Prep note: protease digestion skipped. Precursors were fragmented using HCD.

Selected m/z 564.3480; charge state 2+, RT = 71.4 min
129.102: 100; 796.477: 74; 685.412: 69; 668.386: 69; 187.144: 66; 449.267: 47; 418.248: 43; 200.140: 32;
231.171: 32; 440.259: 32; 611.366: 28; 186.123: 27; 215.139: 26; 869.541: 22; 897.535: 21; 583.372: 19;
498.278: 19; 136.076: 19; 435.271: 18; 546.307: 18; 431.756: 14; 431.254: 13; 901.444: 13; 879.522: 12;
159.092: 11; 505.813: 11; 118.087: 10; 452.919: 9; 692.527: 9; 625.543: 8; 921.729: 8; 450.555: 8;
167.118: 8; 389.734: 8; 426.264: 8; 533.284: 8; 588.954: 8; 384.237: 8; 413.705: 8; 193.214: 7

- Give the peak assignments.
  y1 +V (118.087), y2 +L (231.171), b3 +NIR (384.237), b4 +N (498.278), b5 +I (611.366), b6 +G (668.386), b7 +K (796.477), b8 +T (897.535), b8 2+ (449.267), b9 2+ +L (505.813), b7-H2O 2+ (389.734), b8-H2O (879.522), b8-H2O 2+ (440.259), a2 (200.140), a5 (583.372), internal GK (186.123), internal TL-CO (187.144), internal TL (215.139)

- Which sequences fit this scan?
  NIRNIGKTLV (confidence 0.99)

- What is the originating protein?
  Small ribosomal subunit protein eS1 (RPS3A, P61247), residues 40 to 49.

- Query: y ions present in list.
  y1 and y2.

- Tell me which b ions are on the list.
  b3, b4, b5, b6, b7, b8 and b9.

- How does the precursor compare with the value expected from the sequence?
  Expected m/z 564.3484; deviation -0.7 ppm.